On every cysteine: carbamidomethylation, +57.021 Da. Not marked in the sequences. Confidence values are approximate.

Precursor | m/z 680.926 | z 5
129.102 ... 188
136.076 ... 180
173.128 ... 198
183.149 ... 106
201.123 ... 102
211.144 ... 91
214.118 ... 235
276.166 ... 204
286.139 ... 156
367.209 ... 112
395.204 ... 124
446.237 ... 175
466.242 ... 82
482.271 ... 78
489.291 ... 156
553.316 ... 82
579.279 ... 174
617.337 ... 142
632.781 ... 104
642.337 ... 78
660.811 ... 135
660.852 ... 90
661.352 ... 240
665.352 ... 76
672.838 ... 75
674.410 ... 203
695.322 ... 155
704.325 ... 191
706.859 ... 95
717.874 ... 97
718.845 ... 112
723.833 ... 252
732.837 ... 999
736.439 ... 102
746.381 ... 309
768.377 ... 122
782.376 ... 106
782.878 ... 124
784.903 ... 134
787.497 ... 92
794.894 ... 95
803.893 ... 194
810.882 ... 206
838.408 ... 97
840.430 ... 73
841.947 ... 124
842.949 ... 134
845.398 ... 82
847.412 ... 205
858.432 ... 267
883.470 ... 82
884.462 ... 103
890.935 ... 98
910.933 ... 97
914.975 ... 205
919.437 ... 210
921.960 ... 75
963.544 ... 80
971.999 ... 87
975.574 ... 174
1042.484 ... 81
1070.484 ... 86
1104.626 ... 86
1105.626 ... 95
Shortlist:
1. SLGHACIRFDYSGVGSSDGNSEESTLGKWRK (99%)
Mods: only the fixed ones | Chemical formula: C144H222N44O50S | Calculated mass: 3399.5902 Da | Share of listed intensity explained: 64% | Protein: Palmitoyl-protein thioesterase ABHD10, mitochondrial (ABHD10, Q9NUJ1) | Protein positions: 102-132
What each peak is: 129.10 is y1-18; 136.08 is Imm-Y; 173.13 is a2; 201.12 is b2; 214.12 is internal GVG; 367.21 is a4; 395.20 is b4; 466.24 is b5; 489.29 is y3; 579.28 is b10^2+; 617.34 is y10^2+; 660.81 is b11^2+; 660.85 is y11^2+; 674.41 is y5; 695.32 is b12-18^2+; 704.33 is b12^2+; 717.87 is y12^2+; 723.83 is b13-18^2+; 732.84 is b13^2+; 746.38 is y13^2+; 782.38 is b14^2+; 782.88 is b14^2+ 13C; 787.50 is y6; 794.89 is y14-18^2+; 803.89 is y14^2+; 810.88 is b15^2+; 838.41 is y15-18^2+; 845.40 is b16-18^2+; 847.41 is y15^2+; 890.94 is y16^2+; 910.93 is y17-17^2+; 919.44 is y17^2+; 975.57 is y8; 1104.63 is y9; 1105.63 is y9 13C

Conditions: Organism of origin: Homo sapiens. Sample conditions: clinical group: histologically normal; time: fetal; material: ovary; extract: basic reversed-phase peptide fractionation; method: basic reversed-phase fractionation, LTQ Orbitrap Elite; fraction: 18. Protease: trypsin. Fragmented using HCD.